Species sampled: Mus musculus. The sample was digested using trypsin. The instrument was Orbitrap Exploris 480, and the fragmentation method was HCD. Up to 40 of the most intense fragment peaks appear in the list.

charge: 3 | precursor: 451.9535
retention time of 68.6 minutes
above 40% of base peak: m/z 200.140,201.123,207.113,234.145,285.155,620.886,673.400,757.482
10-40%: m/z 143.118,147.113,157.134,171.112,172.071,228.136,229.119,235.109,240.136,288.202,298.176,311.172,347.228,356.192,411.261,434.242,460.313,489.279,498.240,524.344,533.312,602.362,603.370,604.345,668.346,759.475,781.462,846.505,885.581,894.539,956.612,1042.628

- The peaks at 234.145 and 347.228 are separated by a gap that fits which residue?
  Peak-to-peak difference 113.083; matches leucine or isoleucine (L/I), residue mass 113.084.

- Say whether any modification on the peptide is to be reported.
  No modification to report.

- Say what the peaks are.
  * 147.113 = y1
* 234.145 = y2
* 347.228 = y3
* 460.313 = y4
* 757.482 = y7
* 885.581 = y8
* 956.612 = y9
* 620.886 = y12 2+
* 171.112 = b2
* 285.155 = b3
* 894.539 = b9
* 143.118 = a2
* 298.176 = int PTV
* 356.192 = int GNLA
* 411.261 = int PTVI
* 524.344 = int PTVII

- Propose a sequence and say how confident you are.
  1. LGNLAKPTVIISK (prob. 0.99)

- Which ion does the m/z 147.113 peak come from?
  At m/z 147.113 the ion is y1, which denotes the last residue (K), charge 1+.

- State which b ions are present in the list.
  b2, b3 and b9.

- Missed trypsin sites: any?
  Missed sites: 0.

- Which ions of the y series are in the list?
  y1, y2, y3, y4, y7, y8, y9 and y12.